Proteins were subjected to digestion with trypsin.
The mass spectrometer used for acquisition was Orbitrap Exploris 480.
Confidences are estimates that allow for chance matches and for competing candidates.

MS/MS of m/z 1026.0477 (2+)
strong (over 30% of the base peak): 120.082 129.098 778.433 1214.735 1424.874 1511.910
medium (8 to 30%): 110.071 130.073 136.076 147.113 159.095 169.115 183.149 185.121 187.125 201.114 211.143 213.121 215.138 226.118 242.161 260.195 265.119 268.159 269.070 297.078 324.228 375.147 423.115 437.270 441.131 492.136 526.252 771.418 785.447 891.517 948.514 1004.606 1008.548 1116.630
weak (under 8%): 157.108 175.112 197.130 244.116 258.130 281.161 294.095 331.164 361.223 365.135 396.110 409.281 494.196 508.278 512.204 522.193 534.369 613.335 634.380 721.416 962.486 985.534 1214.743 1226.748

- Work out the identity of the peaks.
  imm. F 120.082, y1 147.113, internal PL-CO 183.149, internal TL-H2O 197.130, internal PL 211.143, internal TL 215.138, y2 260.195, b2 297.078, internal LPI 324.228, internal GSVS 331.164, b4-H2O 423.115, b4 441.131, b5-H2O 522.193, internal PLPIL 534.369, y6 634.380, y7 721.416, y8 778.433, y9 891.517, y10 1004.606, y12 1214.735, y14 1424.874, y15 1511.910

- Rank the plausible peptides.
  FC[+45.9877]GSVSPLPILIGSSSVTLK
Assignment confidence: 99%

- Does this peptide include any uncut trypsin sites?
  None.

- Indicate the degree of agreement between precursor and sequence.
  The calculated m/z is 1026.0494, so the error is -1.7 ppm.